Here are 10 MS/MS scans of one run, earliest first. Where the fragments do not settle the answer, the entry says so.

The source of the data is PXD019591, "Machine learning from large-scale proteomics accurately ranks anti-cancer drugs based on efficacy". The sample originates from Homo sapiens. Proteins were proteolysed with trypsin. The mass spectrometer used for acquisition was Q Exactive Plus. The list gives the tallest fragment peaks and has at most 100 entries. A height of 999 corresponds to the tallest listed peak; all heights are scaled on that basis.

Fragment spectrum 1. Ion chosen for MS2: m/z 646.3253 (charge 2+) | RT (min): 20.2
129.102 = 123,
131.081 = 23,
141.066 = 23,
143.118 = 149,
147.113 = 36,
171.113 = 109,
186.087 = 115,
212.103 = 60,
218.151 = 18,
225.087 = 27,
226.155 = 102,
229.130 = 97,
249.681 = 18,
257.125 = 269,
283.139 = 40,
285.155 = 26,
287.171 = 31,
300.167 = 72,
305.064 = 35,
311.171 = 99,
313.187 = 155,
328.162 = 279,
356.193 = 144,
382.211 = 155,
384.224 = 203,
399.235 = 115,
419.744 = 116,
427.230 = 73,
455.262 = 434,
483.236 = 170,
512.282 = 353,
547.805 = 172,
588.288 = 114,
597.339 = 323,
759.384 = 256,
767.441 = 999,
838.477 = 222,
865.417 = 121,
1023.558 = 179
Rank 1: VAGGAAPSKPAS[+79.9663]AK
How sure: 98%
Precursor mass error: +2.1 ppm
Intensity explained: 76%
Ion assignments:
129.102	y1-H2O
143.118	a2
147.113	y1
171.113	b2
186.087	int AGG
218.151	y2
226.155	int KP
257.125	int AGGA
285.155	b4
287.171	y3-H3PO4
313.187	int PSK
356.193	b5
384.224	y8-H3PO4²⁺
399.235	a6
419.744	y9-H3PO4²⁺
427.230	b6
455.262	y5-H3PO4
512.282	y12-H3PO4²⁺
547.805	y13-H3PO4²⁺
597.339	prec-H3PO4²⁺
767.441	y8-H3PO4
838.477	y9-H3PO4
865.417	y8
1023.558	y12-H3PO4

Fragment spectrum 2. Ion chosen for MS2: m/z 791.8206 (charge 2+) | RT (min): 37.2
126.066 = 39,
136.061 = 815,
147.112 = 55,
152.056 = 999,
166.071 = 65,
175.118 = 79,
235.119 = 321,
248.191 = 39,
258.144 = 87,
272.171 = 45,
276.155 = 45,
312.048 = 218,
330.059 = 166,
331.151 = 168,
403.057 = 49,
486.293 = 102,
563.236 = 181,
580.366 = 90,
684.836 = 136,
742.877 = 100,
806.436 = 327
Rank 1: HPNYS[+79.9663]PPGS[+79.9663]PIEK
How sure: 75%
Other possibilities: HPNY[+79.9663]SPPGS[+79.9663]PIEK (5%); HPNY[+79.9663]S[+79.9663]PPGSPIEK (5%)
Ion assignments (best match):
147.112	y1
235.119	b2
258.144	y2-H2O
276.155	y2
331.151	b3-H2O
486.293	y4
806.436	y8-H3PO4

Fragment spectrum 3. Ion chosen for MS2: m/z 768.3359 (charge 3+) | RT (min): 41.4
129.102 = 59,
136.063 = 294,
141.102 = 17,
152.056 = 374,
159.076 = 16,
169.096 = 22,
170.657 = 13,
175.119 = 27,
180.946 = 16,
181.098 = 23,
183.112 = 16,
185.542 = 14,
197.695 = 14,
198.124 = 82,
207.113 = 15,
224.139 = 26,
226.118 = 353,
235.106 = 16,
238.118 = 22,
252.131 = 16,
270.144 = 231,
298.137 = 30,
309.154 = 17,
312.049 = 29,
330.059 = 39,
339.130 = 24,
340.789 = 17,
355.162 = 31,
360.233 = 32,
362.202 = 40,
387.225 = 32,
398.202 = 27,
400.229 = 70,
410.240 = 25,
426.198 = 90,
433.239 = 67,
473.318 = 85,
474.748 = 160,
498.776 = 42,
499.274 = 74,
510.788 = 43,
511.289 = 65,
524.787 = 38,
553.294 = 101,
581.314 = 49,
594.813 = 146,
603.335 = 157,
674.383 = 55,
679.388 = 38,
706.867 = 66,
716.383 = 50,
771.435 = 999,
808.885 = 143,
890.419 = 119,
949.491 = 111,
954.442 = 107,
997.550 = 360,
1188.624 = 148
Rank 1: DS[+79.9663]LGAYASQDANEQGQDLGKR
How sure: 90%
Precursor mass error: -0.2 ppm
Intensity explained: 12%
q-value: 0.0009
Ion assignments:
175.119	y1
298.137	b3-H3PO4
355.162	b4-H3PO4
360.233	y3
426.198	b5-H3PO4
473.318	y4
808.885	y15²⁺
890.419	y16²⁺
954.442	y18²⁺

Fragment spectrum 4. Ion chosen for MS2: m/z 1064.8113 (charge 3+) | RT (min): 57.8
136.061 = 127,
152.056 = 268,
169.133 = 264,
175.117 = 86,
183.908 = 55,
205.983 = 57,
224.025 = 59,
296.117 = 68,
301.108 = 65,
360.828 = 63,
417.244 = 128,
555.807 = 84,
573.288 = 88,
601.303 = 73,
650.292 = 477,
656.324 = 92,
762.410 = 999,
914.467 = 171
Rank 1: VSGTLDT[+79.9663]PEKTVDSQGPTPVC[+57.0215]T[+79.9663]PTFLER
How sure: 20%
Other possibilities: VSGTLDTPEKTVDSQGPT[+79.9663]PVC[+57.0215]T[+79.9663]PTFLER (15%); VSGTLDTPEKTVDS[+79.9663]QGPTPVC[+57.0215]T[+79.9663]PTFLER (10%); VSGTLDTPEKT[+79.9663]VDSQGPTPVC[+57.0215]T[+79.9663]PTFLER (5%); something unlisted (50%)
Ion assignments (best match):
175.117	y1
417.244	y3
573.288	b6
601.303	y10-H3PO4²⁺
650.292	y10²⁺
656.324	b7-H3PO4
762.410	y6

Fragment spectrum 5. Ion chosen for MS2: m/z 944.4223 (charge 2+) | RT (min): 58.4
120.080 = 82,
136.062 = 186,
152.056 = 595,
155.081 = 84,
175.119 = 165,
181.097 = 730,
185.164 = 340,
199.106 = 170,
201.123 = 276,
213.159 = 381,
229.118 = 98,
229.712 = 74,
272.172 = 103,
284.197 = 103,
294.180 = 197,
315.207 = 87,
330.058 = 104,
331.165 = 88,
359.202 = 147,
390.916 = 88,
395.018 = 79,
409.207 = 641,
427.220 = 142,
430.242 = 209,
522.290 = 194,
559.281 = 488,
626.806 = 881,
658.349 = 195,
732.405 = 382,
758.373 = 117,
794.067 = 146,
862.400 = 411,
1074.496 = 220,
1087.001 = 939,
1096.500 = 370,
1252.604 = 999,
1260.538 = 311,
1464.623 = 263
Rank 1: VLLGFSSDES[+79.9663]DVEASPR
How sure: 50%
Other possibilities: VLLGFSS[+79.9663]DESDVEASPR (25%); VLLGFS[+79.9663]SDESDVEASPR (20%)
Ion assignments (best match):
120.080	imm F
175.119	y1
185.164	a2
213.159	b2
272.172	y2
284.197	int LLG
359.202	y3
430.242	y4
559.281	y5
658.349	y6
1260.538	y12-H3PO4
1464.623	y14-H3PO4

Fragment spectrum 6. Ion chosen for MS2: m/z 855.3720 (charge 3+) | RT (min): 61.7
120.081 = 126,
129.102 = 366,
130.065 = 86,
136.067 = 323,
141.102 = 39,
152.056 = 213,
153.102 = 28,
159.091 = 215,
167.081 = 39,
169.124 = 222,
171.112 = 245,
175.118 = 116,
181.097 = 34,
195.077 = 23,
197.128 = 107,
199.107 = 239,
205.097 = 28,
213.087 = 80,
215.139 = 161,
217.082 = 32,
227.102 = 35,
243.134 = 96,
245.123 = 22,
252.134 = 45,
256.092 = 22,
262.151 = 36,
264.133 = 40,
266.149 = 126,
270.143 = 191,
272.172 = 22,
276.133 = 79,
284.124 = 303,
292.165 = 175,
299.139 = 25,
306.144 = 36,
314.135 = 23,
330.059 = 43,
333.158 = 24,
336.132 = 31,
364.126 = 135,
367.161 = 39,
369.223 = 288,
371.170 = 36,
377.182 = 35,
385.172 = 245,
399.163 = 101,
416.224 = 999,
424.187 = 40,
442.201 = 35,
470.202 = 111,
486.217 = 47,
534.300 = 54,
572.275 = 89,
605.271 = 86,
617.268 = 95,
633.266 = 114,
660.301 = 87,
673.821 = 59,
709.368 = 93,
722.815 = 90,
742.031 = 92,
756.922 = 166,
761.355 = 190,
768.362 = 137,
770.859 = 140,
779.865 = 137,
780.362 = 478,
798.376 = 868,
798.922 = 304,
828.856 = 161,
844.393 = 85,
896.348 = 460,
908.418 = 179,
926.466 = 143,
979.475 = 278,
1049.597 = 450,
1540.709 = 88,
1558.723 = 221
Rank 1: TPADTGFAFPDWAYKPESS[+79.9663]PGSR
How sure: 95%
Precursor mass error: -4.5 ppm
Intensity explained: 55%
Ion assignments:
120.081	imm F
159.091	imm W
171.112	a2
175.118	y1
181.097	b2-H2O
199.107	b2
205.097	int GF
213.087	int PD
217.082	int DT
227.102	int PE
245.123	y2-NH3
252.134	b3-H2O
262.151	y2
270.143	b3
276.133	int GFA
284.124	int PAD
292.165	int YK
306.144	int TGF
314.135	int PES
367.161	b4-H2O
377.182	int TGFA
385.172	b4
399.163	int PDW
416.224	y4
470.202	int PDWA
486.217	b5
572.275	y6-H3PO4
633.266	int PDWAY
673.821	y12-H3PO4²⁺
722.815	y12²⁺
761.355	int PDWAYK
779.865	y14-H3PO4²⁺
798.376	y8-H3PO4
828.856	y14²⁺
896.348	y8
908.418	b9
926.466	y9-H3PO4
1558.723	y14-H3PO4

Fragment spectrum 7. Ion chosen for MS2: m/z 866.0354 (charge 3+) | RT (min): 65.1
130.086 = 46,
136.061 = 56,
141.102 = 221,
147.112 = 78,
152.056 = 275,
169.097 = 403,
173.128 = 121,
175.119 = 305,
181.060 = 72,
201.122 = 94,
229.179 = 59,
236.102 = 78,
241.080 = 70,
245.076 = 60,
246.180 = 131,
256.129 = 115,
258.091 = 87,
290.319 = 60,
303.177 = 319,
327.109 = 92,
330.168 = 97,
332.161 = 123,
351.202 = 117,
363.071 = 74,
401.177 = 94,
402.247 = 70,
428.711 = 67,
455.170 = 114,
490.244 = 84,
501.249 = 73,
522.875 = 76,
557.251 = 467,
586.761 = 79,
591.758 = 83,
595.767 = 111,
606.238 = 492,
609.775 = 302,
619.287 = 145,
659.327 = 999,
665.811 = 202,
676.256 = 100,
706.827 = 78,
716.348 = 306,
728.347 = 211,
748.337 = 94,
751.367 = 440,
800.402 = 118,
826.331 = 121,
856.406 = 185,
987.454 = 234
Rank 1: LSPAYSLGSLTGAS[+79.9663]PC[+57.0215]QS[+79.9663]PC[+57.0215]VQR
How sure: 30%
Other possibilities: LS[+79.9663]PAYSLGSLTGASPC[+57.0215]QS[+79.9663]PC[+57.0215]VQR (20%); LSPAYS[+79.9663]LGSLTGASPC[+57.0215]QS[+79.9663]PC[+57.0215]VQR (15%); LSPAYSLGS[+79.9663]LTGASPC[+57.0215]QS[+79.9663]PC[+57.0215]VQR (10%); something unlisted (25%)
Ion assignments (best match):
141.102	int PA-CO
169.097	int PA
173.128	a2
175.119	y1
201.122	b2
256.129	int SPA
258.091	int PC[+57.0215]
303.177	y2
330.168	y5²⁺
332.161	int PAY
351.202	b4-H2O
402.247	y3
428.711	y7-H3PO4²⁺
557.251	y9-H3PO4²⁺
606.238	y9²⁺
659.327	y5
728.347	y6-H3PO4
826.331	y6
856.406	y7-H3PO4

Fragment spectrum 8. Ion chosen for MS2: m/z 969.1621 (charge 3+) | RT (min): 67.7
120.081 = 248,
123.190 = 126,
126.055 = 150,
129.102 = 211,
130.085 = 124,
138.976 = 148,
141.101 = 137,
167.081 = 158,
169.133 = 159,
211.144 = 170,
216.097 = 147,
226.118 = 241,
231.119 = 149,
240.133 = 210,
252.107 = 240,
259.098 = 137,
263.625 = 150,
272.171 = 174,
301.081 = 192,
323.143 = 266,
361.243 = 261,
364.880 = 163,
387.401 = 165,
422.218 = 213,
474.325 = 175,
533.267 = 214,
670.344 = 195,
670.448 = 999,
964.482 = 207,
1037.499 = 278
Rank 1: NHAVLTANFSVTNLS[+79.9663]QTDEIPVLTLK
How sure: 15%
Other possibilities: NHAVLTANFS[+79.9663]VTNLSQTDEIPVLTLK (15%); NHAVLT[+79.9663]ANFSVTNLSQTDEIPVLTLK (10%); NHAVLTANFSVTNLSQT[+79.9663]DEIPVLTLK (10%); something unlisted (50%)
Ion assignments (best match):
120.081	imm F
129.102	y1-H2O
130.085	y1-NH3
211.144	int IP
216.097	int TN
252.107	b2
323.143	b3
361.243	y3
422.218	b4
474.325	y4
670.448	y6
1037.499	b10-H2O

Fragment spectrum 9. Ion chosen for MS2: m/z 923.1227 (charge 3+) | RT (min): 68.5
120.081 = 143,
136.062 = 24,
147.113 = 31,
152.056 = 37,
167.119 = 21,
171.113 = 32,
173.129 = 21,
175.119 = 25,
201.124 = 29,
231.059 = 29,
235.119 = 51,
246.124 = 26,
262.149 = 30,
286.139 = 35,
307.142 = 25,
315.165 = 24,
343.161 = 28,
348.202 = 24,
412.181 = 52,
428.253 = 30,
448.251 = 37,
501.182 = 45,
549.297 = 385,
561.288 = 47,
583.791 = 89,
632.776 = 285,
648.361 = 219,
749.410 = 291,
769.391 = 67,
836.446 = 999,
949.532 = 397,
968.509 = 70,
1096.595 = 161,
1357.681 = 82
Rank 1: IGDGLS[+79.9663]PLPHLTESSSFLSTVTSVSR
How sure: 85%
Other possibilities: IGDGLSPLPHLT[+79.9663]ESSSFLSTVTSVSR (10%)
Precursor mass error: -0.5 ppm
Intensity explained: 77%
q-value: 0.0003
Ion assignments (best match):
120.081	imm F
171.113	b2
173.129	int LS-CO
175.119	y1
201.124	int LS
235.119	int PH
262.149	y2
286.139	b3
315.165	a4
343.161	b4
348.202	int LPH
448.251	y4
549.297	y5
648.361	y6
749.410	y7
836.446	y8
949.532	y9
1096.595	y10
1357.681	y13

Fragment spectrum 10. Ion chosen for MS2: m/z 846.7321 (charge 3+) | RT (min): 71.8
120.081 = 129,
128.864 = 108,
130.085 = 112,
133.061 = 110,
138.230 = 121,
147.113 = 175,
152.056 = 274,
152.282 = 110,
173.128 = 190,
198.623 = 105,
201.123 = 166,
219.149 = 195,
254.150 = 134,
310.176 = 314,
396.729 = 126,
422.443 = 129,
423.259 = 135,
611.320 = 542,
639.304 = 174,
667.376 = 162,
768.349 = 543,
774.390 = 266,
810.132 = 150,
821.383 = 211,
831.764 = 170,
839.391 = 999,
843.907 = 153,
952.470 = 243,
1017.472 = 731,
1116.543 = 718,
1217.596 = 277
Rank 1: VS[+79.9663]LGGDGAEAITGLTVDQYGMLYK
How sure: 98%
Precursor mass error: -0.6 ppm
Intensity explained: 70%
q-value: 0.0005
Ion assignments:
130.085	y1-NH3
147.113	y1
173.128	int TV-CO
201.123	int TV
310.176	y2
423.259	y3
611.320	y5
639.304	b8-H3PO4
768.349	b9-H3PO4
774.390	y6
839.391	b10-H3PO4
952.470	b11-H3PO4
1017.472	y8
1116.543	y9
1217.596	y10